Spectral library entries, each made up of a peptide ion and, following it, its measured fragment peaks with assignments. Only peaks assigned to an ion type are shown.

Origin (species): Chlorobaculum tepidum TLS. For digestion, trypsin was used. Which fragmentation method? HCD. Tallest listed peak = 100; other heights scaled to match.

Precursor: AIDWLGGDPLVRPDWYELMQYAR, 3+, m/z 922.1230
185.128	11	b2
300.155	20	b3
310.211	3	int. PLV
327.128	3	int. GGDP
392.192	4	y3-NH3
415.199	6	int. IDW
458.239	5	a4
466.313	6	int. PLVR
486.233	3	b4
668.319	3	y5
678.393	9	int. PLVRPD
781.400	7	y6
814.390	4	y12++
968.990	59	y15++
969.491	100	y15++ isotope
1073.508	4	y8
1083.524	14	y18++
1084.026	24	y18++ isotope
1259.588	18	y9
1290.613	3	y21++
1471.673	11	y11
1472.673	15	y11 isotope
Match confidence: 0.99